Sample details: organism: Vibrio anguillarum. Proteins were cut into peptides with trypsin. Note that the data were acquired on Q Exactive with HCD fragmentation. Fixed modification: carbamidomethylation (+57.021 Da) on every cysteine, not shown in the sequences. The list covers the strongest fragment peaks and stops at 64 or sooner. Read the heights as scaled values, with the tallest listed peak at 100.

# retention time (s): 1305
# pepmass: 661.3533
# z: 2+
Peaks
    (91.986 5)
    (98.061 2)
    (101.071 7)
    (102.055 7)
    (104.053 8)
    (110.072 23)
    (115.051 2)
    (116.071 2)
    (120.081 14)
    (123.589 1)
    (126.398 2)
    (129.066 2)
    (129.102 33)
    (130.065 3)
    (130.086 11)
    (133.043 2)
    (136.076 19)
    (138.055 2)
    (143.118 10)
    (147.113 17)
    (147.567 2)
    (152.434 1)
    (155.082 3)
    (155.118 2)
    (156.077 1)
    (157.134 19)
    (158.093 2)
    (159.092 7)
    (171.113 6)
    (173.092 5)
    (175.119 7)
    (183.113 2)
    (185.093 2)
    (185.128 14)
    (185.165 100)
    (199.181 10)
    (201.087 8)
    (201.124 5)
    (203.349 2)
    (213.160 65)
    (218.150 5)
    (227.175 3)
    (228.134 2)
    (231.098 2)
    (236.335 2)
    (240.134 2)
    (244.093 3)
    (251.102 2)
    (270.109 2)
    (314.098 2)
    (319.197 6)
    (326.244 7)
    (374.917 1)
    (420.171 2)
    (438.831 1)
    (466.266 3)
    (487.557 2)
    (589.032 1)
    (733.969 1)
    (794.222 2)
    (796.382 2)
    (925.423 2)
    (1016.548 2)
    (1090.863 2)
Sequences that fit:
  VILAESDQFTAK, 99%
Modified residues: none
Elemental formula: C59H96N14O20
Calculated monoisotopic mass: 1320.6925 Da
Bond coverage: 8 of 11
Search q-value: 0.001
Matched peaks: 101.071 [Imm-Q]; 102.055 [Imm-E]; 120.081 [Imm-F]; 129.102 [y1-H2O+]; 130.086 [y1-NH3+]; 147.113 [y1+]; 155.082 [internal TA-H2O]; 157.134 [internal LA-CO]; 173.092 [internal TA]; 185.128 [internal LA]; 185.165 [a2+]; 199.181 [internal IL-CO]; 201.087 [internal AE]; 201.124 [y2-NH3+]; 213.160 [b2+]; 218.150 [y2+]; 227.175 [internal IL]; 244.093 [internal DQ]; 319.197 [y3+]; 326.244 [b3+]; 466.266 [y4+]; 796.382 [y7+]; 925.423 [y8+]